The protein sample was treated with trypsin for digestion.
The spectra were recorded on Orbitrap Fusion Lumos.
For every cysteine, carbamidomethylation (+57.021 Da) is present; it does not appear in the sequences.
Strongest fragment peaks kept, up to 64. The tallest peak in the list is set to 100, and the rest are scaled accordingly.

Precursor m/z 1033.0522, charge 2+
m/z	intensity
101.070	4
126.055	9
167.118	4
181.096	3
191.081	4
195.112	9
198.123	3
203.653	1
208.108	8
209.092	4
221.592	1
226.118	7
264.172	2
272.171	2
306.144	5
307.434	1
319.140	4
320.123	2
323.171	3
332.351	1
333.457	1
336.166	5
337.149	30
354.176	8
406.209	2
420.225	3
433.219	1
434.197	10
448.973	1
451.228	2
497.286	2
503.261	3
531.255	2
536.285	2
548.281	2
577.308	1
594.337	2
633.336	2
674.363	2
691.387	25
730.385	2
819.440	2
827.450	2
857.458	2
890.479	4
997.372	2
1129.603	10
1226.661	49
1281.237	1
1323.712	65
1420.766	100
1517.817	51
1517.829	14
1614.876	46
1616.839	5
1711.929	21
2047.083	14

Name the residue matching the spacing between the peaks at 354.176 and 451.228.
Gap: 97.052 | Match: proline (P) | Residue mass: 97.053

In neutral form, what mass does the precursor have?
2064.090 Da = 2 × (m/z − 1.00728).

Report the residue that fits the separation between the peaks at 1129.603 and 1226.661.
gap=97.058; residue=proline (P); residue mass=97.053

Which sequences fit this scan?
QPQPPPPPPPAAAQPPPGAPR
Match confidence: 0.99

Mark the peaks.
[(272.171, "y2+"), (497.286, "y5+"), (594.337, "y6+"), (691.387, "y7+"), (819.440, "y8+"), (890.479, "y9+"), (1129.603, "y12+"), (1226.661, "y13+"), (1323.712, "y14+"), (1420.766, "y15+"), (1517.817, "y16+"), (1614.876, "y17+"), (1711.929, "y18+"), (226.118, "b2+"), (354.176, "b3+"), (451.228, "b4+"), (548.281, "b5+"), (577.308, "y6-NH3+"), (674.363, "y7-NH3+"), (208.108, "b2-H2O+"), (209.092, "b2-NH3+"), (336.166, "b3-H2O+"), (337.149, "b3-NH3+"), (433.219, "b4-H2O+"), (531.255, "b5-NH3+"), (101.070, "a1+"), (198.123, "a2+"), (167.118, "internal PP-CO"), (195.112, "internal PP"), (323.171, "internal PQP"), (420.225, "internal PQPP"), (536.285, "internal PPAAAQ")]

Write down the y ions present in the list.
y2, y5, y6, y7, y8, y9, y12, y13, y14, y15, y16, y17 and y18.